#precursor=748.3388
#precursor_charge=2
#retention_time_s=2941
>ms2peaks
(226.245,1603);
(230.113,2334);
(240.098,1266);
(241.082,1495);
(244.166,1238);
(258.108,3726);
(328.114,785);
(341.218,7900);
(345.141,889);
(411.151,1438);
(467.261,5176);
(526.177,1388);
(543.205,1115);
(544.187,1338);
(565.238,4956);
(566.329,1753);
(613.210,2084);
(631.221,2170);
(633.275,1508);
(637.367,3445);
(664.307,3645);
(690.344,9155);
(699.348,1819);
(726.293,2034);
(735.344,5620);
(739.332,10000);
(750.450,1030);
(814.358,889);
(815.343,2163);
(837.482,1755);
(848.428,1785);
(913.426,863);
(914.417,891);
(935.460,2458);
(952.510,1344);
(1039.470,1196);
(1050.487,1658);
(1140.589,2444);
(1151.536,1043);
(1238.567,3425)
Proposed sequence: QESTDSLAVGS[Phospho]PPK, 0.99
Modified residues: phosphorylation on S11; Calculated mass: 1494.6603 Da; Precursor error: +1.8 ppm; Explained intensity: 80%
Ion assignments: {"230.113": "a2", "240.098": "b2-H2O", "241.082": "b2-NH3", "244.166": "y2", "258.108": "b2", "328.114": "b3-NH3", "341.218": "y3", "345.141": "b3", "467.261": "y5-H3PO4", "543.205": "b5-H2O", "544.187": "b5-NH3", "565.238": "y5", "566.329": "y6-H3PO4", "631.221": "b6-NH3", "637.367": "y7-H3PO4", "664.307": "y6", "699.348": "p-H3PO4 2+", "735.344": "y7", "739.332": "p-H2O 2+", "750.450": "y8-H3PO4", "814.358": "b8-H2O", "815.343": "b8-NH3", "837.482": "y9-H3PO4", "848.428": "y8", "913.426": "b9-H2O", "914.417": "b9-NH3", "935.460": "y9", "952.510": "y10-H3PO4", "1050.487": "y10", "1140.589": "y12-H3PO4", "1151.536": "y11", "1238.567": "y12"}

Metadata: The sample under study is from Arabidopsis thaliana. Protease for the digest: trypsin. The mass spectrometer used was Q Exactive, with HCD as the fragmentation method.